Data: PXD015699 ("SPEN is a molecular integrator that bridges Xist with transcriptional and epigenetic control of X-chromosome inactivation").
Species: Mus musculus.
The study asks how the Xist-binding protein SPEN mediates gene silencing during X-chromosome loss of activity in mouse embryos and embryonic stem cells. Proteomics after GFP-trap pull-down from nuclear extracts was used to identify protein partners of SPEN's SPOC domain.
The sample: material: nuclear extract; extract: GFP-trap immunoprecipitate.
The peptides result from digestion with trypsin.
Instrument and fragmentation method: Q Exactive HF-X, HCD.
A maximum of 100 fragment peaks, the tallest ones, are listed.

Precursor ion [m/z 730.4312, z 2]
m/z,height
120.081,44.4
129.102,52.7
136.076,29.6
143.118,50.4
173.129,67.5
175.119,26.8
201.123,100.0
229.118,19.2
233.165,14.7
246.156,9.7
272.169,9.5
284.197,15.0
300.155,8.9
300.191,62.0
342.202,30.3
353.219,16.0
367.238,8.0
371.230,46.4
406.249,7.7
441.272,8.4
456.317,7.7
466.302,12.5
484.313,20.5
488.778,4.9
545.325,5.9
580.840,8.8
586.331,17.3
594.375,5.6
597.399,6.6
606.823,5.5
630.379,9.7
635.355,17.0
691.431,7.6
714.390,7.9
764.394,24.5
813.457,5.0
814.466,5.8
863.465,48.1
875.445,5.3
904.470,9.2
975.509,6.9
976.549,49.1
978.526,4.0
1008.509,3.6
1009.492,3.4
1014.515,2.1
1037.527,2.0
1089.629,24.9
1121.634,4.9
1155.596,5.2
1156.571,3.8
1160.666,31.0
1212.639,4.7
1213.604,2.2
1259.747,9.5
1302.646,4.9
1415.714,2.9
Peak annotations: 406.249 y3 | 635.355 y5 | 764.394 y6 | 863.465 y7 | 976.549 y8 | 488.778 y8^2+ | 1089.629 y9 | 545.325 y9^2+ | 1160.666 y10 | 580.840 y10^2+ | 1259.747 y11 | 630.379 y11^2+ | 201.123 b2 | 300.191 b3 | 371.230 b4 | 484.313 b5 | 597.399 b6 | 129.102 y1-H2O | 353.219 b4-H2O | 466.302 b5-H2O | 173.129 a2 | 456.317 a5 | 229.118 int VE | 284.197 int LVA | 342.202 int LVE
Likeliest peptide: SLVALLVETQMKK, probability 99%
Mods: none
Elemental formula: C65H118N16O19S
Calculated mass: 1458.8480 Da
Share of listed intensity explained: 68%
Cleavages seen: 8 of 12
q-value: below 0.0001
Observed mass: 1458.848 Da